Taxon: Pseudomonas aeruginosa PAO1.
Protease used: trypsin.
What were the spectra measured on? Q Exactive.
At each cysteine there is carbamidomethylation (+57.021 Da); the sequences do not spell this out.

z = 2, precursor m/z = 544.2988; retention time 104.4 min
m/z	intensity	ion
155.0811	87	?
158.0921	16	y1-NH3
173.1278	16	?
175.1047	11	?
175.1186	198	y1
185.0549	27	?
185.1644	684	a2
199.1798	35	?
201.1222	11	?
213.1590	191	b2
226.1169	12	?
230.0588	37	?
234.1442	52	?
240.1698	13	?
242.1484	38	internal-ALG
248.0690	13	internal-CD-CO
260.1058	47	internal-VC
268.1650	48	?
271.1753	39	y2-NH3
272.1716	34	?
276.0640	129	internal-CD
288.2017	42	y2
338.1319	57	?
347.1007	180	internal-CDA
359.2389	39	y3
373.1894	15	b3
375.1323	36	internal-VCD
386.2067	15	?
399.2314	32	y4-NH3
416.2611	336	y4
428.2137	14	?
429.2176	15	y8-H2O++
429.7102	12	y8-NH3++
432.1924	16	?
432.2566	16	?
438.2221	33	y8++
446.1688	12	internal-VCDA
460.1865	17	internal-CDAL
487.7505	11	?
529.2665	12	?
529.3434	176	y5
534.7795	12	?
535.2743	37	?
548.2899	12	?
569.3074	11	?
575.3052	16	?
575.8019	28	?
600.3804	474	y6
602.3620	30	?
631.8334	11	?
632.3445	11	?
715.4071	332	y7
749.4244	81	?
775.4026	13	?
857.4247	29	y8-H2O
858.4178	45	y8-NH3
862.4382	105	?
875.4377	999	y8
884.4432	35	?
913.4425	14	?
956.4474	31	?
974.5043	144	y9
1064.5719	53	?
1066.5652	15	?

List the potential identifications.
{"IVCDALGALR": 0.99}

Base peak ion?
At m/z 875.4377: y8, corresponding to the last 8 residues (CDALGALR), charge 1+.